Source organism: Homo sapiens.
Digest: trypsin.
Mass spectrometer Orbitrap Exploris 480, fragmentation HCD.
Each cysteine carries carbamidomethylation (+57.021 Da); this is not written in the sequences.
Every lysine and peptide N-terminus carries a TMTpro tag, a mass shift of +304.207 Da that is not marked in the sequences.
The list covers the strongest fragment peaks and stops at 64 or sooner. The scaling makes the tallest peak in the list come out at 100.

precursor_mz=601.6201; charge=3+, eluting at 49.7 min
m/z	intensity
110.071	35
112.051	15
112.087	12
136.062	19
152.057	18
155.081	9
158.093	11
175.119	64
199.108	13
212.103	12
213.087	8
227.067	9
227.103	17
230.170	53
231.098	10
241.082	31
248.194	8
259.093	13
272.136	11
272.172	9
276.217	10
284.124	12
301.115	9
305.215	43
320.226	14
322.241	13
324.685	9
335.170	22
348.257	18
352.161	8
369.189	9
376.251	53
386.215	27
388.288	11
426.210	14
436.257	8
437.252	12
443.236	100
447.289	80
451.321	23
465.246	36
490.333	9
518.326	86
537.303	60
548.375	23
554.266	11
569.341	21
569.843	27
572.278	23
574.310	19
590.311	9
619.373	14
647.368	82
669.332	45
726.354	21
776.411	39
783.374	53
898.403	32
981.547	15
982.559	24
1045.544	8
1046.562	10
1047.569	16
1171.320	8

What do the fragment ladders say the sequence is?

For precursor m/z 601.6201 and charge 3+: neutral mass 1801.838 Da.

From a start of water plus a proton (19.018), the y ions read from the C-terminal end:
y1 175.119: +156.101 = R
y3 386.215: +211.096 = a gap that could be N + P
y4 443.236: +57.021 = G
y5 572.278: +129.042 = E
y6 669.332: +97.054 = P
y7 726.354: +57.022 = G
y8 783.374: +57.020 = G
y9 898.403: +115.029 = D
Delta (MH+ - last y): 904.44 = a stretch of undetermined residues

The b series is read from the N-terminus and starts from a proton (1.007):
b1 376.251: +375.244 = A with the terminal +304.21
b2 447.289: +71.038 = A
b3 518.326: +71.037 = A
b4 647.368: +129.042 = E
b5 776.411: +129.043 = E

Across the two ladders, b 776.411 to the complement of y 898.403: 129.04 = E

What the steps support is AAAEEEDGGPEG[211.096]R; they leave the rest open.

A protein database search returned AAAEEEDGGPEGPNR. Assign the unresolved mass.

PN accounts for the 211.096 gap (calc. 211.096).
Peptide mass: 1801.840 Da (calculated).

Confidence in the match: confident
Fragment assignments: y1 175.119, y3 386.215, y4 443.236, y5 572.278, y6 669.332, y6 2+ 335.170, y7 726.354, y8 783.374, y9 898.403, b1 376.251, b2 447.289, b3 518.326, b4 647.368, b5 776.411, y1-NH3 158.093, y2-NH3 272.136, y3-NH3 369.189, y4-NH3 426.210, y5-H2O 554.266, a1 348.257, a3 490.333, a4 619.373, internal GP 155.081, internal PE-CO 199.108, internal PN 212.103, internal PE 227.103, internal EE-CO 231.098, internal EE-H2O 241.082, internal EE 259.093, internal GPE 284.124, imm R-NH3 112.087, intact tag 305.215